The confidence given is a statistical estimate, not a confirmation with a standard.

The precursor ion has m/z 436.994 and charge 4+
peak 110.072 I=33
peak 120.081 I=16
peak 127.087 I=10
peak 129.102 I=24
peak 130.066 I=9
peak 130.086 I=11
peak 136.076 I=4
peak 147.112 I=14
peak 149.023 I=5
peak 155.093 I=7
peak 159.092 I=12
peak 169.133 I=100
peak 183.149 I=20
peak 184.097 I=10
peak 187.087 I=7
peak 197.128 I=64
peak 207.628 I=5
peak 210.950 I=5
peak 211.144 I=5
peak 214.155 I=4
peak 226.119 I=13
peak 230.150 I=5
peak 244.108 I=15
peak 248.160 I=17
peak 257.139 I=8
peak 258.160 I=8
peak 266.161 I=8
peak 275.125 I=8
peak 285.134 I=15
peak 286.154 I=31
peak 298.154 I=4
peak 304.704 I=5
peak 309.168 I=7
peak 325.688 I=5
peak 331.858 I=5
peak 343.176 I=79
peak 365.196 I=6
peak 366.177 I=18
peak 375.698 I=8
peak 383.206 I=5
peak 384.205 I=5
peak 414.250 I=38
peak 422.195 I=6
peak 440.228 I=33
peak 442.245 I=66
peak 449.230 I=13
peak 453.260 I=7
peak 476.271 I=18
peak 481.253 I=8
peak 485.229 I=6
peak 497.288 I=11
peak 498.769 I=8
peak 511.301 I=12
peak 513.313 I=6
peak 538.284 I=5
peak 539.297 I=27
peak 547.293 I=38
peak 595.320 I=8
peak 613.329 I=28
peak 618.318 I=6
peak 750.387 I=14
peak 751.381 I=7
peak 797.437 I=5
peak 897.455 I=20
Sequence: VWGVPIPVFHHK(succ)TK
Chance of being right: 0.99
Next best: none
Modified residues: succinylation on K12 | Matched intensity: 85% | Backbone bonds with an ion: 12 of 13 | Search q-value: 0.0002 | Taxon: Mus musculus
Matched peaks: 110.072 = imm(H); 120.081 = imm(F); 129.102 = y1-H2O; 130.086 = y1-NH3; 147.112 = y1; 159.092 = imm(W); 169.133 = int(VP-CO); 183.149 = int(PI-CO); 197.128 = int(VP); 211.144 = int(PI); 230.150 = y2-H2O; 244.108 = int(WG); 248.160 = y2; 257.139 = int(FH-CO); 258.160 = a2; 275.125 = int(HH); 285.134 = int(FH); 286.154 = b2; 343.176 = b3; 365.196 = y8^3; 366.177 = int(HK(succ)); 375.698 = y5^2; 384.205 = int(VFH); 414.250 = a4; 422.195 = int(FHH); 440.228 = y6-H2O^2; 442.245 = b4; 449.230 = y6^2; 476.271 = y3; 481.253 = int(PVFH); 498.769 = y7^2; 511.301 = a5; 538.284 = y8-H2O^2; 539.297 = b5; 547.293 = y8^2; 595.320 = y4-H2O; 613.329 = y4; 618.318 = int(PVFHH); 750.387 = y5; 897.455 = y6

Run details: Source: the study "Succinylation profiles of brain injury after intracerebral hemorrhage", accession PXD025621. Derived from Mus musculus. The protease here was trypsin. Spectra from Q Exactive HF, fragmentation method HCD.